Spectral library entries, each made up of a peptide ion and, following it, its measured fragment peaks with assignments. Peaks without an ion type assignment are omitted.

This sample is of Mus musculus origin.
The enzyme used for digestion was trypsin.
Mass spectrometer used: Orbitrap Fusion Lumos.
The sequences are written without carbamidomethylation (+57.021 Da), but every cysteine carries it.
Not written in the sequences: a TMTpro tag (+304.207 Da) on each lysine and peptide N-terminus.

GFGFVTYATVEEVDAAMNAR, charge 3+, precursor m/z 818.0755
120.080 53 imm(F)
136.075 69 imm(Y)
155.081 6 internal AT-H2O
158.092 6 y1-NH3
173.091 5 internal AT
173.128 7 internal VT-CO
175.118 19 y1
183.112 12 internal VT-H2O
201.123 17 internal VT
207.112 6 internal YA-CO
229.118 8 internal VE
235.107 5 internal YA
237.122 15 internal TY-CO
246.155 8 y2
259.091 9 internal EE
265.117 6 internal TY
286.138 5 internal VDA
305.213 19 cleaved tag
317.127 5 internal AMN
318.144 13 internal TYA-H2O
336.154 5 internal TYA
360.198 8 y3
362.234 6 b1
474.212 5 y4-NH3
481.307 5 a2
491.238 8 y4
509.302 8 b2
562.275 15 y5
566.324 38 b3
633.312 57 y6
685.398 22 a4
713.392 95 b4
748.338 37 y7
784.464 6 a5
812.460 56 b5
847.407 27 y8
885.513 7 a6
895.497 100 b6-H2O
913.507 78 b6
976.448 29 y9
1058.562 16 b7-H2O
1087.472 10 y10-H2O
1105.490 54 y10
1147.606 7 b8
1204.559 18 y11
1230.641 10 b9-H2O
1305.604 21 y12
1376.637 7 y13
Est. probability: 0.99